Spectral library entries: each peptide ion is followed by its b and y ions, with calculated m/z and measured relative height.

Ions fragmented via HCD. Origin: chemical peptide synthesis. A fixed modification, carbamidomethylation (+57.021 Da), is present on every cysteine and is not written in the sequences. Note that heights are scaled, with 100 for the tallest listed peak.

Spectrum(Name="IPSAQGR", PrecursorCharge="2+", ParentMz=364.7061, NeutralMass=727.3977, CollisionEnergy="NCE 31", mass_to_charge=[175.119, 211.144, 232.140, 298.176, 308.164, 360.199, 431.236, 518.268, 615.321], ab=[10, 7, 2, 1, 43, 19, 37, 100, 27], ion=["y1", "b2", "y2", "b3", "y6++", "y3", "y4", "y5", "y6"])

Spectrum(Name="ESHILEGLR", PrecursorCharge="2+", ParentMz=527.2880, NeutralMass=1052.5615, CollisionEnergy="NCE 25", mass_to_charge=[175.119, 217.082, 288.203, 345.224, 354.141, 419.251, 440.232, 462.767, 467.225, 474.267, 580.309, 587.351, 700.435, 709.352, 766.373, 837.494, 879.457], ab=[6, 1, 1, 18, 31, 100, 1, 28, 22, 24, 10, 79, 43, 6, 1, 7, 2], ion=["y1", "b2", "y2", "y3", "b3", "y7++", "b8++", "y8++", "b4", "y4", "b5", "y5", "y6", "b6", "b7", "y7", "b8"])

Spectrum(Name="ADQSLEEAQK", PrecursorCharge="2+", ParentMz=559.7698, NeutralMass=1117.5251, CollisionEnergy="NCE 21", mass_to_charge=[147.113, 275.171, 315.130, 346.208, 402.162, 475.251, 515.246, 524.251, 604.294, 644.289, 717.378, 773.331, 804.410, 844.368, 972.427, 1047.495], ab=[20, 10, 47, 14, 15, 27, 19, 27, 74, 8, 59, 6, 100, 6, 9, 2], ion=["y1", "y2", "b3", "y3", "b4", "y4", "b5", "y9++", "y5", "b6", "y6", "b7", "y7", "b8", "b9", "y9"])

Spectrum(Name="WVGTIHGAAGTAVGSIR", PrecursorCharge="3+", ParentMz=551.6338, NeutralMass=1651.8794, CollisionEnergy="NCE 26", mass_to_charge=[175.119, 266.166, 286.155, 288.203, 301.685, 347.687, 352.208, 375.235, 432.257, 447.235, 475.746, 526.270, 531.325, 548.797, 561.788, 602.362, 605.339, 655.862, 684.373, 694.367, 703.410, 733.907, 760.431, 822.426, 831.468, 893.463, 902.505, 950.484, 959.527, 1051.532, 1096.586, 1122.569], ab=[1, 3, 14, 1, 1, 1, 1, 2, 23, 1, 1, 1, 16, 13, 2, 9, 3, 2, 100, 1, 3, 29, 10, 1, 7, 1, 3, 1, 13, 1, 2, 3], ion=["y1", "y5++", "b2", "y2", "y6++", "b6++", "y7++", "y3", "y4", "b9++", "b10++", "b11++", "y5", "y12++", "b12++", "y6", "y13++", "y14++", "y15++", "b6", "y7", "y16++", "y8", "b8", "y9", "b9", "y10", "b10", "y11", "b11", "y12", "b12"])

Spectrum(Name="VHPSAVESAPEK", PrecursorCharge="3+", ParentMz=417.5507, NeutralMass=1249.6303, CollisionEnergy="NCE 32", mass_to_charge=[147.113, 187.108, 222.626, 237.135, 266.142, 276.155, 334.187, 373.208, 421.219, 444.245, 492.257, 531.277, 591.325, 660.320, 720.367, 759.388, 807.400], ab=[22, 4, 2, 84, 1, 14, 1, 100, 7, 16, 42, 34, 22, 24, 4, 2, 1], ion=["y1", "y3++", "y4++", "b2", "y5++", "y2", "b3", "y3", "b4", "y4", "b5", "y5", "b6", "y6", "b7", "y7", "b8"])

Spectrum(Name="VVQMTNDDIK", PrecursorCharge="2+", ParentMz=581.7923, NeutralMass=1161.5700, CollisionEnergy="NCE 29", mass_to_charge=[147.113, 199.144, 260.197, 327.203, 353.174, 375.224, 458.243, 482.724, 490.251, 532.258, 604.294, 705.341, 836.382, 964.440, 1063.509], ab=[20, 63, 42, 41, 8, 11, 1, 12, 12, 6, 25, 63, 100, 83, 10], ion=["y1", "b2", "y2", "b3", "y6++", "y3", "b4", "y8++", "y4", "y9++", "y5", "y6", "y7", "y8", "y9"])

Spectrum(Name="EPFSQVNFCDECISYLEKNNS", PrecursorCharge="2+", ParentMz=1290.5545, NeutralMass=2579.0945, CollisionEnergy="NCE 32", mass_to_charge=[334.136, 462.231, 589.262, 591.273, 688.330, 704.357, 802.373, 867.421, 949.441, 954.453, 1227.567, 1471.637], ab=[12, 100, 31, 77, 32, 70, 14, 39, 14, 90, 17, 15], ion=["y3", "y4", "b5", "y5", "b6", "y6", "b7", "y7", "b8", "y8", "y10", "y12"])